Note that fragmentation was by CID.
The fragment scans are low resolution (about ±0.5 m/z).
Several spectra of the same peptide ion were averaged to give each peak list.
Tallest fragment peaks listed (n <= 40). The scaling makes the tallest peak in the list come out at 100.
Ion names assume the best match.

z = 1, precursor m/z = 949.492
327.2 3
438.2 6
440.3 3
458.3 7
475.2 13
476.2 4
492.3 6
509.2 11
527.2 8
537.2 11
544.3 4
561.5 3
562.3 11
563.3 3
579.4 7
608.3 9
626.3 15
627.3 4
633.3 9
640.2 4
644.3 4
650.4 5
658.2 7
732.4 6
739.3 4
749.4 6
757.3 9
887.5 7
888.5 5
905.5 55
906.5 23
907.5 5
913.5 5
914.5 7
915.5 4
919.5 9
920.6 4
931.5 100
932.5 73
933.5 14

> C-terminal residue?
Arginine, symbol R.

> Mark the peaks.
[(475.2, "y3-NH3"), (562.3, "y4-NH3"), (633.3, "y5-NH3"), (440.3, "b5-H2O"), (626.3, "b6-H2O"), (757.3, "b7-H2O"), (931.5, "p-H2O"), (476.2, "y3-NH3 isotope"), (563.3, "y4-NH3 isotope"), (627.3, "b6-H2O isotope")]

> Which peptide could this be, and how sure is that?
VTVASWMR (prob. 99%)

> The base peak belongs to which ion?
It is p-H2O at m/z 931.5: the whole peptide after loss of water.